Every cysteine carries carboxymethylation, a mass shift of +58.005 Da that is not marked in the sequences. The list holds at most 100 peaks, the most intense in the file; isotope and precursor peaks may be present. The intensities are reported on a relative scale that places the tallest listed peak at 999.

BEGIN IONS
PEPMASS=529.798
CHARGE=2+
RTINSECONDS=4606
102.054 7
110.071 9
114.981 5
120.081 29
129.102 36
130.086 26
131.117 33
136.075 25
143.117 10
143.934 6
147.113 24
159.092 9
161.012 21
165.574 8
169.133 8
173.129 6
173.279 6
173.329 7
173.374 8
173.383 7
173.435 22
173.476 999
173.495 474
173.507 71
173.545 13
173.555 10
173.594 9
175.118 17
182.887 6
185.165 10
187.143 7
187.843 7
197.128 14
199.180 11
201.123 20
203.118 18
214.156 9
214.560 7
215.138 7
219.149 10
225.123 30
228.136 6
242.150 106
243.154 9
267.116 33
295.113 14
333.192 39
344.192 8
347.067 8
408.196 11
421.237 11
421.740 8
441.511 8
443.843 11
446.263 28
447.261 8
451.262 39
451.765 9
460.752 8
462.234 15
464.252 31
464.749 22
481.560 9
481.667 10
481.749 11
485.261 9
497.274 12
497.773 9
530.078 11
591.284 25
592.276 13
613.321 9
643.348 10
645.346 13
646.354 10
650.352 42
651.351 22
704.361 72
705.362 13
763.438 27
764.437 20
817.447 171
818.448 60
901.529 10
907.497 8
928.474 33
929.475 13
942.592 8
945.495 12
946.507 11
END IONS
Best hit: IQILEEWK
How sure: 0.99
Modified residues: none; Molecular formula: C50H79N11O14; Explained intensity: 24%; Backbone bonds with an ion: 6 of 7; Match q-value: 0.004; Measured neutral mass: 1057.581 Da
Peaks accounted for:
- imm. E, 102.054
- y1-H2O, 129.102
- y1-NH3, 130.086
- y1, 147.113
- imm. W, 159.092
- a2, 214.156
- b2-NH3, 225.123
- b2, 242.150
- b2 M+1, 243.154
- y2, 333.192
- y3, 462.234
- y7-H2O^2, 464.252
- y7-H2O^2 M+1, 464.749
- internal ILEE, 485.261
- y5, 704.361
- y5 M+1, 705.362
- y6, 817.447
- y6 M+1, 818.448
- y7-NH3, 928.474
- y7-NH3 M+1, 929.475
- y7, 945.495
- y7 M+1, 946.507

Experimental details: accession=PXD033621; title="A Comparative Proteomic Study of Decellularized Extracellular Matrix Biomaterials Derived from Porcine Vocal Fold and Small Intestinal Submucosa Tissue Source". In terms of species, the sample is from Sus scrofa. Sample conditions: material: vocal fold; treatment: native (not decellularized). Proteins were subjected to digestion with trypsin. The spectra were recorded on Orbitrap Fusion.